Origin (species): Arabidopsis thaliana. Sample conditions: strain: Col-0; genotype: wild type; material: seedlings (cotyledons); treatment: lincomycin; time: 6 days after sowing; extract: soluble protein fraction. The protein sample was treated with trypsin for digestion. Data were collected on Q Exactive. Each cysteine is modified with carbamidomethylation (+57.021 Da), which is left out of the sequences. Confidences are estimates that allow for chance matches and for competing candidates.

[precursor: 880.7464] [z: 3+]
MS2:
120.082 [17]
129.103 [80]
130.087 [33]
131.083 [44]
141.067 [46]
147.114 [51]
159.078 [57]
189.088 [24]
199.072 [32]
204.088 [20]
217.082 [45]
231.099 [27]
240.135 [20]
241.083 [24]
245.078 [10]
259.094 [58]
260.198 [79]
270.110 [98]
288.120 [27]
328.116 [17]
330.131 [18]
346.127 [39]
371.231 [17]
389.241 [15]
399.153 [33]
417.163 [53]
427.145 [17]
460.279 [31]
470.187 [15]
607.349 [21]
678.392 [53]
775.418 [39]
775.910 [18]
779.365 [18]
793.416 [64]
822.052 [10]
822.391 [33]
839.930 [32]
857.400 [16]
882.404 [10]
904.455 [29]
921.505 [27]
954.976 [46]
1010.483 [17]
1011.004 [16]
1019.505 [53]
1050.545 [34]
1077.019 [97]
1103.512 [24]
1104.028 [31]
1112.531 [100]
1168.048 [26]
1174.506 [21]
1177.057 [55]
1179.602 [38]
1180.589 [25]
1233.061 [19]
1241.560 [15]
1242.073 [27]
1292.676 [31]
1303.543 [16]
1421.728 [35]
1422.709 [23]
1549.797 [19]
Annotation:
m/z 120.082: immonium F
m/z 129.103: y1-H2O+
m/z 130.087: y1-NH3+
m/z 131.083: a2+
m/z 141.067: b2-H2O+
m/z 147.114: y1+
m/z 159.078: b2+
m/z 189.088: internal-SE-CO
m/z 199.072: internal-SE-H2O
m/z 217.082: internal-SE
m/z 231.099: internal-ET
m/z 241.083: internal-EE-H2O
m/z 245.078: internal-DE
m/z 259.094: internal-EE
m/z 260.198: y2+
m/z 270.110: b3-H2O+
m/z 288.120: b3+
m/z 328.116: internal-SEE-H2O
m/z 330.131: internal-EEA
m/z 346.127: internal-SEE
m/z 371.231: y3-H2O+
m/z 389.241: y3+
m/z 399.153: b4-H2O+
m/z 417.163: b4+
m/z 460.279: y4+
m/z 470.187: b5-H2O+
m/z 607.349: y5+
m/z 678.392: y6+
m/z 775.418: y13++
m/z 793.416: y7+
m/z 839.930: y14++
m/z 904.455: y15++
m/z 921.505: y8+
m/z 954.976: y16++
m/z 1010.483: y17-H2O++
m/z 1019.505: y17++
m/z 1050.545: y9+
m/z 1077.019: y18++
m/z 1103.512: y19-H2O++
m/z 1104.028: y19-NH3++
m/z 1112.531: y19++
m/z 1168.048: y20-H2O++
m/z 1177.057: y20++
m/z 1179.602: y10+
m/z 1233.061: y21-NH3++
m/z 1241.560: y21++
m/z 1292.676: y11+
m/z 1421.728: y12+
m/z 1549.797: y13+
Rank 1: ASEEADETEEKELEEKDAFAELK [99%]
PTMs: none
Monoisotopic mass: 2639.1974 Da
Error: +7.6 ppm
Intensity explained: 87%
Residues the ladder does not order: A1-S2